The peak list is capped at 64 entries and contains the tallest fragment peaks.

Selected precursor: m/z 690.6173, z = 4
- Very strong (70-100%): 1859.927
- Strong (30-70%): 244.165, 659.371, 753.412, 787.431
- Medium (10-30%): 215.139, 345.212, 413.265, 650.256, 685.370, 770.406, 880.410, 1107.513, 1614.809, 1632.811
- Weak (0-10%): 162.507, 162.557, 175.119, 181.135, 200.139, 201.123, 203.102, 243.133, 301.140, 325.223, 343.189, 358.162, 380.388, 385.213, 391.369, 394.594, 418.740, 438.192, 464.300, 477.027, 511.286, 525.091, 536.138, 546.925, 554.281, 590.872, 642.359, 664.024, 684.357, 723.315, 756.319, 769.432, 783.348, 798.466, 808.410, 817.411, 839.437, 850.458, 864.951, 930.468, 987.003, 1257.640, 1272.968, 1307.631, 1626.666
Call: LEDPVKAPPPKEDESLNIQNSLTPK (0.90)
Precursor mass error: +0.4 ppm
Matched intensity: 63%
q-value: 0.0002
Observed mass: 2758.440 Da
Matched peaks: 1859.93 is b17, 659.37 is y6, 787.43 is y7, 753.41 is b7, 244.17 is y2, 770.41 is y7-NH3, 1614.81 is b15-H2O, 345.21 is y3, 1632.81 is b15, 215.14 is a2, 987.00 is b18^2, 243.13 is b2, 358.16 is b3, 554.28 is b5, 839.44 is b23^3, 930.47 is b17^2, 642.36 is b12-H2O^2, 850.46 is b8, 325.22 is int. PVK, 200.14 is int. KA, 385.21 is y7-H2O^2, 201.12 is int. SL

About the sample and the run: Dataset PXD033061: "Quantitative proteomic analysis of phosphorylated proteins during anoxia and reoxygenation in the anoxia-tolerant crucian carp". The sample was sourced from Carassius carassius. Sample details: material: brain; extract: phosphopeptides (TiO2 enrichment). The peptides come from proteins digested with trypsin. The measurements were made on Q Exactive.